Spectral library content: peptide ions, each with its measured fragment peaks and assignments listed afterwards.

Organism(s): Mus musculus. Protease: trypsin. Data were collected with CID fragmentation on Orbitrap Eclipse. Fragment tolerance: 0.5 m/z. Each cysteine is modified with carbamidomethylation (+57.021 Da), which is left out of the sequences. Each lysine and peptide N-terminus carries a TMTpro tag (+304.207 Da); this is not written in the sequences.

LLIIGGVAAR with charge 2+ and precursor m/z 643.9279
230.2, 21
257.0, 13
300.2, 32 <y3-NH3>
305.2, 42
390.4, 73 <a1>
407.9, 15
417.7, 24
418.4, 235 <b1>
419.2, 11 <b1 isotope>
419.7, 16
436.2, 32
451.5, 162
452.4, 50
473.5, 22
476.5, 16
485.8, 16
486.5, 13
513.3, 13
521.4, 11
530.3, 87 <y6>
531.5, 283 <b2>
538.6, 17
547.0, 15
556.7, 94
557.7, 19
564.5, 46
565.4, 39
567.2, 23
573.6, 15
579.1, 13
581.9, 14
604.8, 15
609.0, 11
611.5, 14
615.4, 11
616.5, 25 <a3>
617.0, 13
619.6, 11
623.0, 69
623.9, 14
626.4, 30
627.1, 12
627.5, 10
631.9, 28
632.5, 30
635.0, 88 <precursor-H2O^2+>
636.0, 10
665.6, 21
674.2, 52
674.8, 27
683.5, 98
698.3, 13
722.7, 15
730.7, 103
731.5, 88
737.5, 23
739.0, 19
740.1, 34
752.0, 11
756.5, 196 <y8>
757.6, 141
758.2, 41
814.7, 26 <b5>
836.6, 53
837.5, 20
860.4, 19
861.0, 29
868.6, 13
869.7, 477 <y9>
870.6, 13 <y9 isotope>
871.6, 118 <b6>
888.1, 20
942.8, 12
952.7, 15
970.6, 70 <b7>
982.8, 62
1041.7, 91 <b8>
1054.7, 39
1055.5, 12
1057.7, 129
1058.5, 16
1092.5, 14
1108.7, 19
1112.8, 80 <b9>
1113.7, 10 <b9 isotope>
1114.6, 15
1125.8, 172
1126.8, 362
1127.8, 112
1128.7, 88
1129.7, 76
1130.7, 200
1131.8, 999
1132.8, 234
1133.5, 22
1154.6, 11
1156.0, 12
1157.5, 15
1158.7, 15
1160.6, 39
Conf.: very high

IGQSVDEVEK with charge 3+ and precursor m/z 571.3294
228.9, 15
245.0, 65
281.8, 19
337.0, 16
340.3, 78
344.3, 69
371.2, 19
386.2, 69
386.7, 18
388.3, 43
395.2, 54
418.3, 79 <b1>
431.4, 37
445.9, 17
450.4, 23
451.4, 600 <y1>
452.6, 82 <y1 isotope>
453.2, 71
462.2, 114 <y5^2+>
462.8, 16
473.2, 19
483.6, 26
495.0, 22
503.0, 28
505.0, 16
508.3, 76
513.2, 19
514.0, 22
516.6, 33
517.4, 999 <b7^2+>
518.4, 38
519.0, 61
521.6, 23
523.2, 18
530.2, 60
530.9, 18
536.2, 112
537.1, 19
538.7, 16
539.5, 17
542.3, 60
544.0, 60
545.3, 44
551.7, 30
552.8, 248
553.9, 33
555.7, 113 <y7^2+>
557.2, 20
557.7, 81 <b8-H2O^2+>
558.4, 39
559.2, 64
559.8, 51
561.3, 16
562.0, 16
562.4, 167 <y2-H2O>
563.0, 23
579.4, 27
580.5, 660 <y2>
582.4, 16
588.6, 21
598.1, 15
603.3, 78 <b3>
604.3, 19 <b3 isotope>
611.4, 31
615.8, 16
617.3, 39
622.1, 18
623.1, 21
626.7, 17
630.6, 24
631.4, 443 <b9^2+>
647.8, 27
655.9, 24
663.9, 15
668.4, 26
672.3, 18
679.5, 110 <y3>
686.1, 15
690.7, 36
691.5, 26
696.6, 22
699.9, 71
704.6, 20
706.9, 127
715.3, 39
740.3, 16
741.8, 21
742.3, 21
776.1, 22
776.8, 57
778.1, 54
779.1, 165
789.5, 252 <b5>
790.6, 61 <b5 isotope>
904.5, 41 <b6>
905.3, 19 <b6 isotope>
923.6, 56 <y5>
1033.7, 463 <b7>
1114.5, 18
1132.6, 24 <b8>
Conf.: very high